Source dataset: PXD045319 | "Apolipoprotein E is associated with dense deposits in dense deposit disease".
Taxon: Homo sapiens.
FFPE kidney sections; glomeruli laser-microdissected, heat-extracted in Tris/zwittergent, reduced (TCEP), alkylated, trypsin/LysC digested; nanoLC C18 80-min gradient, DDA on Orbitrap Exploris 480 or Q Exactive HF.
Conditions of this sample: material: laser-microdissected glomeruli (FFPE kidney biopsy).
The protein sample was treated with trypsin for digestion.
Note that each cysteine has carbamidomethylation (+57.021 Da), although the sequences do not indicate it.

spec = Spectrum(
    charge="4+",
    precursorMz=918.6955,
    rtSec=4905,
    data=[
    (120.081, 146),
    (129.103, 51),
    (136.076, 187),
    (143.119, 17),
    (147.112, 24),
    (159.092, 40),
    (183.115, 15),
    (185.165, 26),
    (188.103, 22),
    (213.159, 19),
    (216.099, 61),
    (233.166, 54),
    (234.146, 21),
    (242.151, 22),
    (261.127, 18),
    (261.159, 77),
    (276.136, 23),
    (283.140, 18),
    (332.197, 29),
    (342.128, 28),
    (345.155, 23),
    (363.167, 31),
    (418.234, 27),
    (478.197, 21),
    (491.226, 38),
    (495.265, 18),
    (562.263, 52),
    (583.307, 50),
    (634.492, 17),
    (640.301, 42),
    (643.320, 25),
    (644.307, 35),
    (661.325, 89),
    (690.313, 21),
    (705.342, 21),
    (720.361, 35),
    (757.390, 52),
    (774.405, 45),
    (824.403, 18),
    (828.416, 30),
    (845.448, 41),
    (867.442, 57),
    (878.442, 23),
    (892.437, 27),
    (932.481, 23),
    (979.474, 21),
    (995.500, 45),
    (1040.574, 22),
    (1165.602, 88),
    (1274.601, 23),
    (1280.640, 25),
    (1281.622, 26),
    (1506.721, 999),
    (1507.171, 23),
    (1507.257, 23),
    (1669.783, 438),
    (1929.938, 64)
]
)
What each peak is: y(1) +K (147.11), y(2) +S (234.15), y(5) +TTF (583.31), y(6) +H (720.36), y(7) +F (867.44), y(8) +Q (995.50), y(10) +GL (1165.60), y(11) +D (1280.64), y(12)^2+ +E (705.34), y(13) +P (1506.72), y(14) +Y (1669.78), y(16) +FL (1929.94), b(2) +NT (216.10), b(3) +F (363.17), b(4) +Q (491.23), b(5) +A (562.26), b(6) +V (661.33), b(7) +L (774.41), b(8) +A (845.45), b(9) +S (932.48), y(1)-H2O (129.10), b(3)-H2O (345.16), b(6)-H2O (643.32), b(6)-NH3 (644.31), b(7)-NH3 (757.39), b(8)-NH3 (828.42), a(2) (188.10), internal VL-CO (185.17), internal VL (213.16), internal IF-CO (233.17), internal LQ (242.15), internal IF (261.16), internal FQ (276.14), internal AIF (332.20), internal PED (342.13), F immonium (120.08), Y immonium (136.08)
Assignment: NTFQAVLASSDSSSYAIFLYPEDGLQFHTTFSK (near certain)
PTMs: none
Theoretical neutral mass: 3670.7468 Da
Error: +1.7 ppm
Share of listed intensity explained: 87%
Protein: Nidogen-1 (NID1, P14543)
Protein positions: 177-209
Order not shown by the fragments: N1-T2, S10-I17, F18-L19, G24-L25, T29-F31